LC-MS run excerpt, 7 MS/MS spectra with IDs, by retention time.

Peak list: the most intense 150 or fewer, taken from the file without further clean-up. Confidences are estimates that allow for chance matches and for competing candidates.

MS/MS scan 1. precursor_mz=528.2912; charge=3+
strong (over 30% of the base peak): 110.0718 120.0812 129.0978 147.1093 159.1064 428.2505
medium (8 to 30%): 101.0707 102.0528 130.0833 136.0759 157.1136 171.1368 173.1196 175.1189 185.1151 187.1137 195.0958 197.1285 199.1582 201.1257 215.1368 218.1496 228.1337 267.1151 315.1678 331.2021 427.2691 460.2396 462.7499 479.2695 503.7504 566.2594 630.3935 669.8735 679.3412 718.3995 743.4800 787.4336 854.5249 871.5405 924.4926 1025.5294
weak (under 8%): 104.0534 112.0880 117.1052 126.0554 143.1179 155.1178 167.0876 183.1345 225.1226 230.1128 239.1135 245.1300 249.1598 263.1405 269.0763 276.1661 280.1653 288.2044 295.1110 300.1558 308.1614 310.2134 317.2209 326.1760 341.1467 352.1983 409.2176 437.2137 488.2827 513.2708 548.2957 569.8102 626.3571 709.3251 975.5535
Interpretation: FPSLLTHNENLVAK 99%
Modifications: none | Precursor mass error: +0.2 ppm | Backbone bonds with an ion: 9 of 13
Fragment annotation: 110.0718 is Imm-H, 120.0812 is Imm-F, 201.1257 is y2-NH3, 218.1496 is y2, 245.1300 is b2, 317.2209 is y3, 352.1983 is int. LTH, 462.7499 is y8²⁺, 479.2695 is y13³⁺, 513.2708 is y9²⁺, 569.8102 is y10²⁺, 626.3571 is y11²⁺, 669.8735 is y12²⁺, 718.3995 is y13²⁺, 787.4336 is y7, 924.4926 is y8, 1025.5294 is y9

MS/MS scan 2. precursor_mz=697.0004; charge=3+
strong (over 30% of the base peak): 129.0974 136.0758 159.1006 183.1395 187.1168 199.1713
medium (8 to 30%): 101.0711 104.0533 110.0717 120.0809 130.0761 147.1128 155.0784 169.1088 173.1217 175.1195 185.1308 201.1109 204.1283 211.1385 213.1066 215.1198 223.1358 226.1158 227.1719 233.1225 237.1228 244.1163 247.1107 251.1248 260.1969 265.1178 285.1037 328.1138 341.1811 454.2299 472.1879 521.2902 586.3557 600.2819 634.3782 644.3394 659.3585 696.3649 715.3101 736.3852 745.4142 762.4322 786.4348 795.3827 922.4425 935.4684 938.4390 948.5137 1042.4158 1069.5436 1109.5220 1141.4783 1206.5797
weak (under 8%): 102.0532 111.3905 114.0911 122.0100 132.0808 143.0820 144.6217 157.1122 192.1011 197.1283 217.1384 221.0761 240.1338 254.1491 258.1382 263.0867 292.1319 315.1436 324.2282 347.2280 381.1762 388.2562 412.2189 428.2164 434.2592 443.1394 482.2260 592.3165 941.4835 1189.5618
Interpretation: KDPAGMDPDDVWQLSSSLK 99%
Modifications: none | Precursor mass error: -1.9 ppm | Backbone bonds with an ion: 13 of 18
Fragment annotation: 101.0711 is Imm-Q, 104.0533 is Imm-M, 147.1128 is y1, 226.1158 is b2-H2O, 260.1969 is y2, 292.1319 is b6-NH3²⁺, 328.1138 is int. DPD, 341.1811 is b3, 347.2280 is y3, 412.2189 is b4, 434.2592 is y4, 443.1394 is int. DPDD, 472.1879 is int. PAGMD, 521.2902 is y5, 600.2819 is b6, 634.3782 is y6, 715.3101 is b7, 745.4142 is y7-NH3, 762.4322 is y7, 948.5137 is y8, 1042.4158 is b10, 1141.4783 is b11

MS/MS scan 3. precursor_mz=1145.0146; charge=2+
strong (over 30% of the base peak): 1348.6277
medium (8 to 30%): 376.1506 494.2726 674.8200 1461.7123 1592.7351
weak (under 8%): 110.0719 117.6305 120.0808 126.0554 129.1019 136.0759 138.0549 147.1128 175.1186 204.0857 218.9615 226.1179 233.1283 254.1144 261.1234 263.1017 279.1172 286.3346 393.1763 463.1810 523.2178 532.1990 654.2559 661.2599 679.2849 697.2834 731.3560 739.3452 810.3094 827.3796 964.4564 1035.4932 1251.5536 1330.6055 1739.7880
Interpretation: SSPYDFMLPSEAHFADYVGR 90%
Modifications: none | Precursor mass error: -2.7 ppm | Backbone bonds with an ion: 9 of 19
Fragment annotation: 110.0719 is Imm-H, 120.0808 is Imm-F, 136.0759 is Imm-Y, 175.1186 is y1, 233.1283 is int. PY-CO, 254.1144 is b3-H2O, 261.1234 is int. PY, 263.1017 is int. DF, 279.1172 is int. FM, 376.1506 is int. PYD, 463.1810 is int. SPYD, 494.2726 is y4, 523.2178 is int. PYDF, 532.1990 is b5-H2O, 654.2559 is int. PYDFM, 674.8200 is y12²⁺, 679.2849 is b6-H2O, 697.2834 is b6, 731.3560 is y13²⁺, 810.3094 is b7-H2O, 964.4564 is y8, 1035.4932 is y9, 1251.5536 is y11, 1330.6055 is y12-H2O, 1348.6277 is y12, 1461.7123 is y13, 1592.7351 is y14, 1739.7880 is y15

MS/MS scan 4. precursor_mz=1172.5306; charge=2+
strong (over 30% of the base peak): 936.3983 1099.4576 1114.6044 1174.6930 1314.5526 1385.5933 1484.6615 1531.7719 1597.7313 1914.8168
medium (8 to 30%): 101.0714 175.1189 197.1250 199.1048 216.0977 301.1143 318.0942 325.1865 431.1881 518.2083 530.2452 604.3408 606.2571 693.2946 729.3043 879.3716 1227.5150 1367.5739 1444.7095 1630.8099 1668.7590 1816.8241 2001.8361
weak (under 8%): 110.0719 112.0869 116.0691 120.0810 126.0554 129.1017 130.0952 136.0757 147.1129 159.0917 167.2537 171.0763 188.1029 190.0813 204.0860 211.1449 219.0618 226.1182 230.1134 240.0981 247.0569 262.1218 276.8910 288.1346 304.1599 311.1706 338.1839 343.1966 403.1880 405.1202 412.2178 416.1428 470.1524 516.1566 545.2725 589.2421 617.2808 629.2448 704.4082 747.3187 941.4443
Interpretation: LTQSPC[Methylthio]ALVASQYGWSGNMER 99%
Modifications: methylthio (MMTS) blocking on C6 | Precursor mass error: +0.9 ppm | Backbone bonds with an ion: 15 of 20
Fragment annotation: 101.0714 is Imm-Q, 112.0869 is Imm-R-NH3, 136.0757 is Imm-Y, 159.0917 is Imm-W, 175.1189 is y1, 188.1029 is int. QS-CO, 197.1250 is b2-H2O, 216.0977 is int. QS, 219.0618 is int. PC[Methylthio]-CO, 230.1134 is int. TQ, 247.0569 is int. PC[Methylthio], 304.1599 is y2, 318.0942 is int. PC[Methylthio]A, 325.1865 is b3-H2O, 343.1966 is b3, 412.2178 is b4-H2O, 530.2452 is int. PC[Methylthio]ALV, 589.2421 is y5-NH3, 606.2571 is y5, 693.2946 is y6, 729.3043 is b7-H2O, 747.3187 is b7, 879.3716 is y7, 936.3983 is y8, 941.4443 is b9-H2O, 1099.4576 is y9, 1227.5150 is y10, 1314.5526 is y11, 1367.5739 is y12-H2O, 1385.5933 is y12, 1484.6615 is y13, 1597.7313 is y14, 1668.7590 is y15, 1914.8168 is y17, 2001.8361 is y18

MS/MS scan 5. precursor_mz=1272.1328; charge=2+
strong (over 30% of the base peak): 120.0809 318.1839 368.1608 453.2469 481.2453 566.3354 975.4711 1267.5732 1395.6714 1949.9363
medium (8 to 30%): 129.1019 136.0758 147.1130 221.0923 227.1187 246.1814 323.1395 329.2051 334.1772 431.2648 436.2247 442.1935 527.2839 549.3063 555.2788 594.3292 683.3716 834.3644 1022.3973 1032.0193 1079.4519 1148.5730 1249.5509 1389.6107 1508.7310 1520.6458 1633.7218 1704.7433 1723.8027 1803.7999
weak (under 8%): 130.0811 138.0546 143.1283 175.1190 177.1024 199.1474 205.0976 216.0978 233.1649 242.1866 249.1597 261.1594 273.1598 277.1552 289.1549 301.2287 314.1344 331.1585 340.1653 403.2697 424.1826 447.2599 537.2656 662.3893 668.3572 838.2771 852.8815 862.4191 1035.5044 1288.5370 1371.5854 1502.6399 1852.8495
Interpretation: YGFLLPESQIKPTC[Methylthio]EETMLAVK 99%
Modifications: methylthio (MMTS) blocking on C14 | Precursor mass error: -0.4 ppm | Backbone bonds with an ion: 11 of 21
Fragment annotation: 120.0809 is Imm-F, 129.1019 is y1-H2O, 136.0758 is Imm-Y, 147.1130 is y1, 177.1024 is int. GF-CO, 205.0976 is int. GF, 216.0978 is int. SQ, 221.0923 is b2, 233.1649 is int. FL-CO, 242.1866 is int. IK, 246.1814 is y2, 261.1594 is int. FL, 314.1344 is int. PES, 318.1839 is int. GFL, 340.1653 is a3, 368.1608 is b3, 431.2648 is int. GFLL, 442.1935 is int. PESQ, 453.2469 is a4, 481.2453 is b4, 555.2788 is int. PESQI, 566.3354 is a5, 594.3292 is b5, 662.3893 is y6, 683.3716 is int. PESQIK, 862.4191 is y15²⁺, 975.4711 is y17²⁺, 1032.0193 is y18²⁺, 1035.5044 is b9, 1249.5509 is y11-H2O, 1267.5732 is y11, 1395.6714 is y12, 1949.9363 is y17

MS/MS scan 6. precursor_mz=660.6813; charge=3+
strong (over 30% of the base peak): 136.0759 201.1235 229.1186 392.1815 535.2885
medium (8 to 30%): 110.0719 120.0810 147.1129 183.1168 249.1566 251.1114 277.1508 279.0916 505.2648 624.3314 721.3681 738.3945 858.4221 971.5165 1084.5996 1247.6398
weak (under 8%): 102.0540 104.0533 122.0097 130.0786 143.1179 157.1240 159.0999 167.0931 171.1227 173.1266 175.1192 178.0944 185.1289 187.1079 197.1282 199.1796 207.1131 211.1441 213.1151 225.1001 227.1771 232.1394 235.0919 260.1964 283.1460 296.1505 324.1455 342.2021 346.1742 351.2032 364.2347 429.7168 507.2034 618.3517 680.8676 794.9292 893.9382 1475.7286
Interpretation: LDYLDLYLIHWPSGFK 99%
Modifications: none | Precursor mass error: +1.4 ppm | Backbone bonds with an ion: 12 of 15
Fragment annotation: 110.0719 is Imm-H, 120.0810 is Imm-F, 136.0759 is Imm-Y, 147.1129 is y1, 199.1796 is int. LI-CO, 201.1235 is a2, 227.1771 is int. LI, 229.1186 is b2, 277.1508 is y2-NH3, 296.1505 is int. HW-CO, 324.1455 is int. HW, 342.2021 is int. LDL, 351.2032 is y3, 364.2347 is int. LIH, 392.1815 is b3, 429.7168 is y7²⁺, 505.2648 is b4, 535.2885 is y5, 624.3314 is y10²⁺, 680.8676 is y11²⁺, 721.3681 is y6, 738.3945 is y12²⁺, 794.9292 is y13²⁺, 858.4221 is y7, 971.5165 is y8, 1084.5996 is y9

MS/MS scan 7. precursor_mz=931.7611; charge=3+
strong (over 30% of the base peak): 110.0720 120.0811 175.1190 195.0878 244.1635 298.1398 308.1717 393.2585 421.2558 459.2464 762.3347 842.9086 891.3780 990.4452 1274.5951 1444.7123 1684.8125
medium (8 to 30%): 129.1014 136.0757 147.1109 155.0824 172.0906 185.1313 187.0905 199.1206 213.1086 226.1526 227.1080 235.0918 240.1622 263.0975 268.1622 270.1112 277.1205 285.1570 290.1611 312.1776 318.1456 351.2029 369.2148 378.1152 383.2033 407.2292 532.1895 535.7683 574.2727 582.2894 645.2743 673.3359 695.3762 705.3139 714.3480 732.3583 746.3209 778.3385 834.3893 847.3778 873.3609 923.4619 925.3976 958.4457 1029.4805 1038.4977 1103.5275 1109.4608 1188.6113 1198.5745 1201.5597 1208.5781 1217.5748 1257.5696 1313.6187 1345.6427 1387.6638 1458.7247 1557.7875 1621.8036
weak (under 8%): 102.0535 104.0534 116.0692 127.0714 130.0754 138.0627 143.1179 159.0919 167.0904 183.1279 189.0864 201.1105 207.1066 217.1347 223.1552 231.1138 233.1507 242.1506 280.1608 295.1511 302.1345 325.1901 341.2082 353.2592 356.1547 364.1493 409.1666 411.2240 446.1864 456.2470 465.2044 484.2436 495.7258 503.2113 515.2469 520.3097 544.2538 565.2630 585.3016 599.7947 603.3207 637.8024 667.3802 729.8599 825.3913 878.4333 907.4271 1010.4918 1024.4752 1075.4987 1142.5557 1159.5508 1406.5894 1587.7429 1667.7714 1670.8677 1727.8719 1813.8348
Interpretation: IC[Methylthio]DPGLTSFEPEALGNLVEGMDFHR 99%
Modifications: methylthio (MMTS) blocking on C2 | Precursor mass error: +0.2 ppm | Backbone bonds with an ion: 20 of 24
Fragment annotation: 102.0535 is Imm-E, 104.0534 is Imm-M, 110.0720 is Imm-H, 120.0811 is Imm-F, 155.0824 is int. PG, 175.1190 is y1, 189.0864 is int. TS, 235.0918 is a2, 242.1506 is int. ALG, 277.1205 is int. FE, 285.1570 is int. LGN, 295.1511 is y2-NH3, 298.1398 is int. PEA, 312.1776 is y2, 364.1493 is int. SFE, 369.2148 is int. PGLT, 378.1152 is b3, 411.2240 is int. PEAL, 456.2470 is int. NLVE, 459.2464 is y3, 495.7258 is y8²⁺, 503.2113 is int. FEPE, 532.1895 is b5, 574.2727 is y4, 582.2894 is int. PEALGN, 637.8024 is y11²⁺, 645.2743 is b6, 705.3139 is y5, 729.8599 is y13²⁺, 746.3209 is b7, 762.3347 is y6, 834.3893 is y15-NH3²⁺, 842.9086 is y15²⁺, 873.3609 is y7-H2O, 891.3780 is y7, 907.4271 is y16²⁺, 990.4452 is y8, 1024.4752 is y18²⁺, 1103.5275 is y9, 1109.4608 is b10, 1208.5781 is y22²⁺, 1217.5748 is y10, 1257.5696 is y11-NH3, 1274.5951 is y11, 1406.5894 is b13, 1458.7247 is y13, 1587.7429 is y14, 1667.7714 is y15-NH3, 1684.8125 is y15

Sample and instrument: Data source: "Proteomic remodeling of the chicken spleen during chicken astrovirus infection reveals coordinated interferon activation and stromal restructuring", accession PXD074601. The sample comes from Gallus gallus. Experimental condition: strain: specific-pathogen-free White Leghorn; material: spleen; time: 4 days post-infection. Proteolysis: trypsin. The data come from Q Exactive.